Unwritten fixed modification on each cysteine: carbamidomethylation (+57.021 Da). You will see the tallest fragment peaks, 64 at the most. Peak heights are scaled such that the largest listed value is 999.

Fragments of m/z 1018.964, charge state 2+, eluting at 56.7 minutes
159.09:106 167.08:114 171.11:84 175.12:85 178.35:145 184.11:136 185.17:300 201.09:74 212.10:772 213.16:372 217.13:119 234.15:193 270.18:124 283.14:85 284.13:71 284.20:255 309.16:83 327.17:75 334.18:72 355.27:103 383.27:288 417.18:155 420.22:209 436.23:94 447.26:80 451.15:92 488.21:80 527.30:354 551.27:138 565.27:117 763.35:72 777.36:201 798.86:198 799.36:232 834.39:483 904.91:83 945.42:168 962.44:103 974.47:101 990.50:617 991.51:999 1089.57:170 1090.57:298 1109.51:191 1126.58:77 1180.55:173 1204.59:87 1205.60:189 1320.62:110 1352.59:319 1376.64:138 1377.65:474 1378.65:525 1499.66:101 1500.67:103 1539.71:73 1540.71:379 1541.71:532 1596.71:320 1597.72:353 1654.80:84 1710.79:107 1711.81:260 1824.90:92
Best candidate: ASAPNPFGDAFQGPEMWSK (confidence 99%)
Modified residues: none; Chemical formula: C92H129N23O28S; Calculated mass: 2035.9098 Da; Cleavages seen: 12 of 18; Order not shown by the fragments: A1-P4, G8-D9, P14-E15, S18-K19
Marked peaks: y2 (234.15), y3 (420.22), y4 (551.27), y6 (777.36), y7 (834.39), y8 (962.44), y9 (1109.51), y10 (1180.55), y12 (1352.59), y13 (1499.66), y14 (1596.71), y14 2+ (798.86), b4 (327.17), y8-NH3 (945.42), b3-H2O (212.10), b4-H2O (309.16), internal APN (283.14), internal GPE (284.13), internal PFGD (417.18), internal PFGDA (488.21), imm. W (159.09), y14 2+ isotope (799.36), y13 isotope (1500.67), y14 isotope (1597.72)
Looks chimeric with: IVIGLYGDDVPQTVENFR (2+), giving y1 (175.12), b2 (213.16), b4 (383.27), y3 (436.23), y4 (565.27), y8 (990.50), y9 (1089.57), y12 (1376.64), y13 (1539.71)

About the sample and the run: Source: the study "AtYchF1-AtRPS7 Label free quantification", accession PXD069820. The analysed material came from Arabidopsis thaliana. Protease: trypsin. Measured on Orbitrap Fusion Lumos (HCD).